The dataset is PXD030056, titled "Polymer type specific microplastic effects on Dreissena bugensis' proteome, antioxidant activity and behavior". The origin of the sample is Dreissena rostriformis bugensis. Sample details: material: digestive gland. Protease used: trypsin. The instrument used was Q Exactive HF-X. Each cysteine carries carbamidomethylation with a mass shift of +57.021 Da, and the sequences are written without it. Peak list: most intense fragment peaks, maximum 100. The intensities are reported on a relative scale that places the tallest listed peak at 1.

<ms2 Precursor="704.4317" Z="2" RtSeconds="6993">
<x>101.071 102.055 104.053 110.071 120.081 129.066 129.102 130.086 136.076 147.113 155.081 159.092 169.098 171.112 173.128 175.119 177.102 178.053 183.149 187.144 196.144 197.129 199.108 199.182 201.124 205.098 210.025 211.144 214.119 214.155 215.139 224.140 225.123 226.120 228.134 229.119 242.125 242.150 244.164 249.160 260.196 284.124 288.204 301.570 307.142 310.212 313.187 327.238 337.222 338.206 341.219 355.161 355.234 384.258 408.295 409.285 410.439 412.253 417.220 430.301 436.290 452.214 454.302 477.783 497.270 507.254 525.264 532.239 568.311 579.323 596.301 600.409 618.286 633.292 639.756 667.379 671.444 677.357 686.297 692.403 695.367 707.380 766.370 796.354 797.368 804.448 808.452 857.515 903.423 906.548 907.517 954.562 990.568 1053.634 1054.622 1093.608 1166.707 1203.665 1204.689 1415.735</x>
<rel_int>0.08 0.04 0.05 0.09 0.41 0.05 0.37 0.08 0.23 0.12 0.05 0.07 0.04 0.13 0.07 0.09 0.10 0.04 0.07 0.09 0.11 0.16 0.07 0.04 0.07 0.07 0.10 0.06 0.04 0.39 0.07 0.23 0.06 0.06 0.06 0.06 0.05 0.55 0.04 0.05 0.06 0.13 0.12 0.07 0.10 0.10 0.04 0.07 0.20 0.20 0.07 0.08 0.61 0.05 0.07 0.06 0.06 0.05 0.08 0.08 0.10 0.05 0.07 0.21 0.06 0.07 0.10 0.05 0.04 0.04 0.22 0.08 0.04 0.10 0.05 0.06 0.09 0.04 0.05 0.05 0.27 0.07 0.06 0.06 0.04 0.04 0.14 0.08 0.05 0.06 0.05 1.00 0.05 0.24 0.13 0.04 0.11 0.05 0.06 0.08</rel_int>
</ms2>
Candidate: QLIVPGEAGLAVLK
Estimated confidence: firm
Modifications: none | Molecular formula: C65H114N16O18 | Precursor mass error: -0.6 ppm | Share of listed intensity explained: 55% | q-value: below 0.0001 | Observed mass: 1406.849 Da | Residues the ladder does not order: Q1-L2, G6-E7, G9-L10, A11-V12
Fragment ions: 954.562 = y10; 355.234 = b3; 242.150 = b2; 214.155 = a2; 129.102 = y1-H2O; 1053.634 = y11; 224.140 = b2-H2O; 477.783 = y10 2+; 338.206 = b3-NH3; 337.222 = b3-H2O; 197.129 = int(VP); 808.452 = b8; 171.112 = int(GL); 284.124 = int(PGE); 147.113 = y1; 1166.707 = y12; 436.290 = b4-H2O; 525.264 = int(PGEAGL); 310.212 = int(IVP); 671.444 = y7; 430.301 = y4; 101.071 = a1; 857.515 = y9; 355.161 = int(PGEA); 600.409 = y6; 130.086 = y1-NH3; 341.219 = int(GLAV); 454.302 = b4; 327.238 = a3; 260.196 = y2; 225.123 = b2-NH3; 129.066 = int(AG); 155.081 = int(PG); 313.187 = int(AGLA); 102.055 = E immonium